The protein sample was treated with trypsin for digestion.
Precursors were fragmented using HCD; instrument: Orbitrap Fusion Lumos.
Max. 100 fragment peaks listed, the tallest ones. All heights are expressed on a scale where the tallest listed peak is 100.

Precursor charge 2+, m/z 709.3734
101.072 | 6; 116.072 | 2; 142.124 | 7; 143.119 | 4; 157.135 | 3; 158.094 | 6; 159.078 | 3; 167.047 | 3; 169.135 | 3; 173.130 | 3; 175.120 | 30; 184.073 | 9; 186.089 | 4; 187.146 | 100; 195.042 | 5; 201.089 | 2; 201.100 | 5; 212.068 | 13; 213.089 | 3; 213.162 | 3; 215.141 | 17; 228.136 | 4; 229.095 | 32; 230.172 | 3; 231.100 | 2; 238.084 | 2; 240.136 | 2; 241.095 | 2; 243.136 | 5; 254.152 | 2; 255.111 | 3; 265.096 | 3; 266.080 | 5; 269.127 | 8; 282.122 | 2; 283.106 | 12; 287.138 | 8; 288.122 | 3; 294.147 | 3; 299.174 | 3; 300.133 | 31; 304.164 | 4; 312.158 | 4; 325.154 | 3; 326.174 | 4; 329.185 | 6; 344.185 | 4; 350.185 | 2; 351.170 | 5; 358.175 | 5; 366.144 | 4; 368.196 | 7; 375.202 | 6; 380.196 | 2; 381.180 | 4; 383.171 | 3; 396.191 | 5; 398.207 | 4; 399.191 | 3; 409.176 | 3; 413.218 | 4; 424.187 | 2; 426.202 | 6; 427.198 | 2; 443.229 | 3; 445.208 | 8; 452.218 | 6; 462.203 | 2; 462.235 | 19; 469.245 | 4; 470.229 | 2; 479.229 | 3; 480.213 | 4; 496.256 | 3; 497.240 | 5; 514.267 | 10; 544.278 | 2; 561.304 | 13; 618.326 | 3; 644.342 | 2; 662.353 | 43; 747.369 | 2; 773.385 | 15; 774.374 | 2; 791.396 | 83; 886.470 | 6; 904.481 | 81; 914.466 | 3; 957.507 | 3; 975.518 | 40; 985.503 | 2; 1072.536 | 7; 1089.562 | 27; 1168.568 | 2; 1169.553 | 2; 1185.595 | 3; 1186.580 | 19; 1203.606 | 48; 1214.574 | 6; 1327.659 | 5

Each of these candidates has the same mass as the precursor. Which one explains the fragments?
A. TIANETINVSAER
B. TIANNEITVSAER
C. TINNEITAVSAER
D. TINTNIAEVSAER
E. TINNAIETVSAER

Result: E, TINNAIETVSAER. Count of matched b and y ions: 7 for A, 10 for B, 11 for C, 10 for D and 15 for E.

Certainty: 99%
Identified fragments: y1-NH3+ at 158.094 | int SA at 159.078 | y1+ at 175.120 | int NA at 186.089 | a2+ at 187.146 | int AE at 201.089 | int NN-CO at 201.100 | int ET-H2O at 213.089 | b2+ at 215.141 | int IN at 228.136 | int NN at 229.095 | int ET at 231.100 | int IE at 243.136 | y2-NH3+ at 287.138 | int SAE at 288.122 | int NAI at 299.174 | int NNA at 300.133 | y2+ at 304.164 | b3-NH3+ at 312.158 | int IET-H2O at 326.174 | b3+ at 329.185 | int IET at 344.185 | y3-NH3+ at 358.175 | y3+ at 375.202 | int INNA at 413.218 | b4-NH3+ at 426.202 | b4+ at 443.229 | y4-NH3+ at 445.208 | y4+ at 462.235 | b5-H2O+ at 496.256 | b5-NH3+ at 497.240 | b5+ at 514.267 | y5-NH3+ at 544.278 | y5+ at 561.304 | y6-H2O+ at 644.342 | y6+ at 662.353 | y7-H2O+ at 773.385 | y7-NH3+ at 774.374 | y7+ at 791.396 | y8-H2O+ at 886.470 | y8+ at 904.481 | y9-H2O+ at 957.507 | y9+ at 975.518 | y10-NH3+ at 1072.536 | y10+ at 1089.562 | y11-H2O+ at 1185.595 | y11-NH3+ at 1186.580 | y11+ at 1203.606